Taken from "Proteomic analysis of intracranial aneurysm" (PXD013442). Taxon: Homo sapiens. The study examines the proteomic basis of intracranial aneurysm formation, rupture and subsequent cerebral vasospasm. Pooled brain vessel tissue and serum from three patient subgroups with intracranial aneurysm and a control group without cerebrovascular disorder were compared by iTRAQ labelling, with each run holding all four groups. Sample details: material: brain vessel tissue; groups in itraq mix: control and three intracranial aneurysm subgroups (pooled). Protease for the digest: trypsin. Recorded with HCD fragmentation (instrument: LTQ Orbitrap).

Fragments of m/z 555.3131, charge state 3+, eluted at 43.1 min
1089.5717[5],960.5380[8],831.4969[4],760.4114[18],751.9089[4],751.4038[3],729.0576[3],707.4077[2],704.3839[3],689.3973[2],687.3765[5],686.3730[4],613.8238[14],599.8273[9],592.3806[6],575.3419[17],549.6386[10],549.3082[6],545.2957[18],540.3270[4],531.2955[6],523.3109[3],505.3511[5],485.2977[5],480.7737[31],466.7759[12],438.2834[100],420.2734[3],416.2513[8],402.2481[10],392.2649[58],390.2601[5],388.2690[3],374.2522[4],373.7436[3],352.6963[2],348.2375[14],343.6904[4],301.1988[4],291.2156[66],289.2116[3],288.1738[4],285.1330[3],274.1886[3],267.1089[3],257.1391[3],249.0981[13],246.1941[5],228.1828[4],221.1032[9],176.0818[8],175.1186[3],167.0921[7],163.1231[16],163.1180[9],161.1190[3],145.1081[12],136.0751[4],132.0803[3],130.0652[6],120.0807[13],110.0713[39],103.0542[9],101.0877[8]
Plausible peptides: unidentified
Observed mass: 1662.917 Da